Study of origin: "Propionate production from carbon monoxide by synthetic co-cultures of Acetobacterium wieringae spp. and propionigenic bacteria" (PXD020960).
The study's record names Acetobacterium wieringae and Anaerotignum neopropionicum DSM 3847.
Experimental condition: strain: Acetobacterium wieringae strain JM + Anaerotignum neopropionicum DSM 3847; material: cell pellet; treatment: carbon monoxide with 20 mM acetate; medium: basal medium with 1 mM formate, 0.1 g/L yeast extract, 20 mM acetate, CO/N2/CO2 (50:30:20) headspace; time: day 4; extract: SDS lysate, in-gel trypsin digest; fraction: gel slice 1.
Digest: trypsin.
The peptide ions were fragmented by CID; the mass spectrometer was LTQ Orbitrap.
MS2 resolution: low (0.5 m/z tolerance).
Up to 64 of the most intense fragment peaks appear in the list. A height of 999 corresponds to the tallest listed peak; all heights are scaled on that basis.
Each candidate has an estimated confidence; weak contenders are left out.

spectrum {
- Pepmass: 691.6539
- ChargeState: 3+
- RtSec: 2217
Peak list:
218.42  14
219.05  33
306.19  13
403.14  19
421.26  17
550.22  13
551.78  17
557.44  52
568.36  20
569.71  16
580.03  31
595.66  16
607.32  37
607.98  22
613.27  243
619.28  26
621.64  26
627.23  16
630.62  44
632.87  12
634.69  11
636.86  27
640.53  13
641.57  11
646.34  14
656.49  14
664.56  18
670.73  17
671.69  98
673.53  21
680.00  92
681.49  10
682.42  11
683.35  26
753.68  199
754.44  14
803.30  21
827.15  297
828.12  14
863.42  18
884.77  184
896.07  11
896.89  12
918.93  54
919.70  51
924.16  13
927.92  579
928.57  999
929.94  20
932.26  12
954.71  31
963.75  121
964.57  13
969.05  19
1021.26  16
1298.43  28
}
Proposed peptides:
* FASDFDMTHAM(+15.99)FVPEIAK	98%
Elemental formula: C94H137N21O28S2
Theoretical neutral mass: 2071.9383 Da
Share of listed intensity explained: 70%
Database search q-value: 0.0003
Neutral mass: 2071.940 Da
Residues the ladder does not order: F1-A2, H9-M11, F12-V13, P14-I16, A17-K18
Peak identities:
| m/z | ion |
|---|---|
| 557.44 | y5 |
| 803.30 | y7 |
| 580.03 | y10++ |
| 630.62 | y11++ |
| 753.68 | y13++ |
| 827.15 | y14++ |
| 884.77 | y15++ |
| 927.92 | y16++ |
| 619.28 | y16+++ |
| 219.05 | b2 |
| 683.35 | b6 |
| 928.57 | b16++ |
| 918.93 | y16-H2O++ |
| 963.75 | y17++ or b17++ |